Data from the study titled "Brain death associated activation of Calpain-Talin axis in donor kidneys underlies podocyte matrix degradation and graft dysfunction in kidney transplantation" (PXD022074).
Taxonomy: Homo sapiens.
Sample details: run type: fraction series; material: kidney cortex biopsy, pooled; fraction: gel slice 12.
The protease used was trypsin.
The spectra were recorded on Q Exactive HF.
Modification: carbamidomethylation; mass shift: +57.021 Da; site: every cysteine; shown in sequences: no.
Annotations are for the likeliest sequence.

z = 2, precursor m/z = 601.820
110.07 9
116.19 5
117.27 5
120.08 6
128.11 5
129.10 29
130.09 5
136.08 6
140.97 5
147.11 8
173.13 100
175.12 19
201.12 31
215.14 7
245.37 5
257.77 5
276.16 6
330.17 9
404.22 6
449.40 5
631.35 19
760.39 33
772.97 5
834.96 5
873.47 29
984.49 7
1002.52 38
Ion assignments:
175.12	y1
276.16	y2
404.22	y3
631.35	y5
760.39	y6
873.47	y7
1002.52	y8
201.12	b2
330.17	b3
173.13	a2
Best hit: SIEIENLQTR
Certainty: 99%
PTMs: none
Elemental formula: C50H87N15O19
Monoisotopic mass: 1201.6303 Da
Cleavages seen: 7 of 9
Protein: Rab11 family-interacting protein 3 (RAB11FIP3, O75154)
Taxon: Homo sapiens
Order not fixed by the main ion series: S1-I2, N6-L7